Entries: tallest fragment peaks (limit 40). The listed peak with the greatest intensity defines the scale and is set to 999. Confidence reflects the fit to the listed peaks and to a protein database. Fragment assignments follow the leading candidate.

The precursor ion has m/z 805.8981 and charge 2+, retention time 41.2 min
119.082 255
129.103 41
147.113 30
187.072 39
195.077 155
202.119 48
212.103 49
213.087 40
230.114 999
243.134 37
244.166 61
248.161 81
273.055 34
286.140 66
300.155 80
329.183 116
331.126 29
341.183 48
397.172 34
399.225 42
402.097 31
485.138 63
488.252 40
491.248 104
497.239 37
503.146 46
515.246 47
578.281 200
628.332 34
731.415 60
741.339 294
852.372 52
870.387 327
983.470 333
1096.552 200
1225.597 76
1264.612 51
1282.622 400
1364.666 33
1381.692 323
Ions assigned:
m/z 147.113: y1
m/z 248.161: y2
m/z 491.248: y4
m/z 578.281: y5
m/z 741.339: y6
m/z 870.387: y7
m/z 983.470: y8
m/z 1096.552: y9
m/z 1225.597: y10
m/z 1282.622: y11
m/z 1381.692: y12
m/z 230.114: b2
m/z 329.183: b3
m/z 515.246: b5
m/z 628.332: b6
m/z 129.103: y1-H2O
m/z 852.372: y7-H2O
m/z 1264.612: y11-H2O
m/z 1364.666: y12-NH3
m/z 212.103: b2-H2O
m/z 213.087: b2-NH3
m/z 497.239: b5-H2O
m/z 202.119: a2
m/z 187.072: GE internal
m/z 243.134: EL internal
m/z 286.140: VGE internal
m/z 300.155: GEL internal
m/z 331.126: SNE internal
m/z 399.225: VGEL internal
Suggested sequence: TQVGELLEYSNETK
Confidence: 99%
PTMs: none; Formula: C69H111N17O27; Monoisotopic mass: 1609.7835 Da; Matched intensity: 84%; Bonds covered: 11 of 13; Protein: Ribosomal protein (FUG_LOCUS245068, A0A2H3FHQ6); Organism: Gibberella zeae; Observed mass: 1609.782 Da; Stretches of unproven order: T1-Q2, N11-E12

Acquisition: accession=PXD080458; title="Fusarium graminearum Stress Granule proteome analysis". Sample organism: Fusarium graminearum. Sample conditions: extract: stress granule-enriched fraction. For digestion, trypsin was used. Mass spectrometer: Q Exactive.